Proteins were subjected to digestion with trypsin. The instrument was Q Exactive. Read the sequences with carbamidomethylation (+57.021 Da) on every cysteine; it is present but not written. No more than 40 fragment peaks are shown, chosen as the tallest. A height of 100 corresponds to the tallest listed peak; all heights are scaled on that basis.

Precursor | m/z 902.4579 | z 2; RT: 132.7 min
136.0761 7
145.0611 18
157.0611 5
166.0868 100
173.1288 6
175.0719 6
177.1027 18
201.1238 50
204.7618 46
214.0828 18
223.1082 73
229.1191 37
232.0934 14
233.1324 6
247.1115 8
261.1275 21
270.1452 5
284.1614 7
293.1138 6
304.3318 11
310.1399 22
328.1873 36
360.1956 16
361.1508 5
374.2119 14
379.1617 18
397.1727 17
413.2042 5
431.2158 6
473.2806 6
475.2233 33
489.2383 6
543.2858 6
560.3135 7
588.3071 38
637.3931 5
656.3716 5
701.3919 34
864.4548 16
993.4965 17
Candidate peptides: {"DLVM(+15.99)LLYETSLLSSGF": "99%"}
Monoisotopic mass: 1802.9012 Da
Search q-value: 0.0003
Measured neutral mass: 1802.901 Da
Fragment matches: y(1) (166.0868); y(2) (223.1082); y(3) (310.1399); y(4) (397.1727); b(2) (229.1191); b(3) (328.1873); b(4) (475.2233); b(5) (588.3071); b(6) (701.3919); b(7) (864.4548); b(8) (993.4965); y(4)-H2O (379.1617); b(6)-CH4SO (637.3931); a(2) (201.1238); a(5) (560.3135); internal SG (145.0611); internal SS-H2O (157.0611); internal SS (175.0719); internal SSG-H2O (214.0828); internal SSG (232.0934); internal M(+15.99)L-CO (233.1324); internal VM(+15.99) (247.1115); internal M(+15.99)L (261.1275); internal YE (293.1138); internal LVM(+15.99) (360.1956); internal M(+15.99)LL (374.2119); internal ETSL (431.2158); internal LVM(+15.99)L (473.2806); imm(Y) (136.0761)